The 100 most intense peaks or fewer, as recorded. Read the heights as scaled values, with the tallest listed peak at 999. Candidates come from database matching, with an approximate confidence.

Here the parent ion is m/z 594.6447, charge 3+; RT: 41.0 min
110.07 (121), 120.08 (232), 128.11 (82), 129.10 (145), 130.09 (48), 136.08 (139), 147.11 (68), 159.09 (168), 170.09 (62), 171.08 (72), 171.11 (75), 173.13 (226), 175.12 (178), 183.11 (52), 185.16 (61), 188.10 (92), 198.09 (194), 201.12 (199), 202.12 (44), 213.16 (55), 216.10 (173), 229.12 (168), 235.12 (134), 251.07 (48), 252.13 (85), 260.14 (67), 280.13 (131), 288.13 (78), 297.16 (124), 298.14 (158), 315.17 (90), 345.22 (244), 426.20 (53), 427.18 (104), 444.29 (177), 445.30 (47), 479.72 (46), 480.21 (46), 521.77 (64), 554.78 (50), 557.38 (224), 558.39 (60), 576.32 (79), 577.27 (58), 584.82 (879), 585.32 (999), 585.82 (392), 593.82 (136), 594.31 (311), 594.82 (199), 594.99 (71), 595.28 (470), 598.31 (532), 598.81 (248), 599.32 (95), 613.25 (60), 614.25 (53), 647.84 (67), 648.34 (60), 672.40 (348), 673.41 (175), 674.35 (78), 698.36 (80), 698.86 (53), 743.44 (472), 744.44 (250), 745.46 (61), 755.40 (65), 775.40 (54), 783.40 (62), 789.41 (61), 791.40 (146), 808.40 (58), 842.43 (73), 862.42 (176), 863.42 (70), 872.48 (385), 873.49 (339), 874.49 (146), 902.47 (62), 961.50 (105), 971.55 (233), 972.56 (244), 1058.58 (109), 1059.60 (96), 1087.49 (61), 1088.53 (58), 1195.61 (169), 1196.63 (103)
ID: VTWTVPHVSTPSDISR, 0.99
Modifications: none | Explained intensity: 21% | Bond coverage: 9 of 15 | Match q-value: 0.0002 | Precursor neutral mass: 1780.912 Da | Order not shown by the fragments: V1-T2, P6-H7, P11-S15
Ion assignments: 175.12 is y1 +R, 674.35 is y6, 775.40 is y7 +T, 862.42 is y8 +S, 961.50 is y9 +V, 1195.61 is y11 +PH, 598.31 is y11++, 647.84 is y12++ +V, 698.36 is y13++ +T, 791.40 is y14++ +W, 201.12 is b2 +VT, 183.11 is b2-H2O, 173.13 is a2, 110.07 is immonium H, 159.09 is immonium W, 598.81 is y11++ isotope, 599.32 is y11++ 2nd isotope, 648.34 is y12++ isotope, 698.86 is y13++ isotope, 863.42 is y8 isotope
Probable co-eluting peptide: QSVEADIVGLR/2 at m/z 593.83, with 216.10 is b2, 315.17 is b3, 345.22 is y3, 444.29 is y4, 557.38 is y5, 672.40 is y6, 743.44 is y7, 842.43 is b8, 872.48 is y8, 971.55 is y9

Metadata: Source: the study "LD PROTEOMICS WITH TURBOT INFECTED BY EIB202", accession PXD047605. Organism(s): Scophthalmus maximus. The sample: material: liver lipid droplets; time: 48 hours post-injection; treatment: PBS injection (control). Proteins were subjected to digestion with trypsin. Acquisition: HCD on Q Exactive HF.